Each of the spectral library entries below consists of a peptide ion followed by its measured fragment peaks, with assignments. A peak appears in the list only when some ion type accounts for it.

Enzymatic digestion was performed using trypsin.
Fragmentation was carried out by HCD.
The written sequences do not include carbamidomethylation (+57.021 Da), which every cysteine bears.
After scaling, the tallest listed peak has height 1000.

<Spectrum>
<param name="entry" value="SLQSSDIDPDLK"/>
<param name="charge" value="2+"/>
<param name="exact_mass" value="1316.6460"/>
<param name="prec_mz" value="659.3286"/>
<mz>101.071 129.102 147.113 173.128 201.124 260.197 329.182 472.276 550.265 587.304 700.390 815.411 902.448 989.479 1100.515</mz>
<intensity>485 195 170 1000 328 338 118 990 208 215 146 126 238 530 175</intensity>
<annotation>"imm(Q)" "y1-H2O" "y1" "a2" "b2" "y2" "b3" "y4" "y10-H2O++" "y5" "y6" "y7" "y8" "y9" "y10-NH3"</annotation>
</Spectrum>
Match confidence: 99%

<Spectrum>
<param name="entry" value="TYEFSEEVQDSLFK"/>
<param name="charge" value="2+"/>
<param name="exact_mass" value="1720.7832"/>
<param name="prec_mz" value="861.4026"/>
<mz>120.081 129.103 136.076 147.113 237.123 265.119 394.161 737.386 836.449 965.492 1094.548 1181.568 1328.630 1457.676</mz>
<intensity>168 209 237 100 1000 483 259 120 148 122 150 320 206 153</intensity>
<annotation>"imm(F)" "y1-H2O" "imm(Y)" "y1" "a2" "b2" "b3" "y6" "y7" "y8" "y9" "y10" "y11" "y12"</annotation>
</Spectrum>
Match confidence: 99%